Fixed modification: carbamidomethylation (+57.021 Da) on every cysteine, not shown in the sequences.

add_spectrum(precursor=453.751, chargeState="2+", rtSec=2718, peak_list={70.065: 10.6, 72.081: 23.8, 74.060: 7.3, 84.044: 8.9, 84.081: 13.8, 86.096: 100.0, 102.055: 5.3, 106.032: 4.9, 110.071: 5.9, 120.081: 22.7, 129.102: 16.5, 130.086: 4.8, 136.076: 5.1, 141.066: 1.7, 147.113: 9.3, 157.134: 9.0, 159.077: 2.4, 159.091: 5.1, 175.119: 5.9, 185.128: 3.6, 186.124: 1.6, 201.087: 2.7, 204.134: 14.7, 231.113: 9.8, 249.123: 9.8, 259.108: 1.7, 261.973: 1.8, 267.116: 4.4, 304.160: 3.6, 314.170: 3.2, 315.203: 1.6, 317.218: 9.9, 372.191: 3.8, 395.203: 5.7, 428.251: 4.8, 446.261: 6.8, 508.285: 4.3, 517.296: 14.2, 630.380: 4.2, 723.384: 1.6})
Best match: EFLAELGK
Confidence in the match: very strong, 99%
Modifications: none
Chemical formula: C42H67N9O13
Intensity explained: 72%
Backbone bonds with an ion: 6 of 7
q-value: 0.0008
Observed mass: 905.487 Da
Order taken from the database: E1-F2
Ions assigned:
84.044: E-H2O immonium
84.081: K-NH3 immonium
86.096: L/I immonium
102.055: a1+
120.081: F immonium
129.102: y1-H2O+
130.086: y1-NH3+
147.113: y1+
157.134: LA-CO internal
185.128: LA internal
186.124: y2-H2O+
201.087: AE internal
204.134: y2+
249.123: a2+
259.108: b2-H2O+
314.170: LAE internal
317.218: y3+
372.191: b3-H2O+
428.251: y4-H2O+
446.261: y4+
517.296: y5+
630.380: y6+

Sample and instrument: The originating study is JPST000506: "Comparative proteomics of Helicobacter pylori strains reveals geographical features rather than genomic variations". Conditions of this sample: organism: Helicobacter pylori. The enzyme used for digestion was trypsin.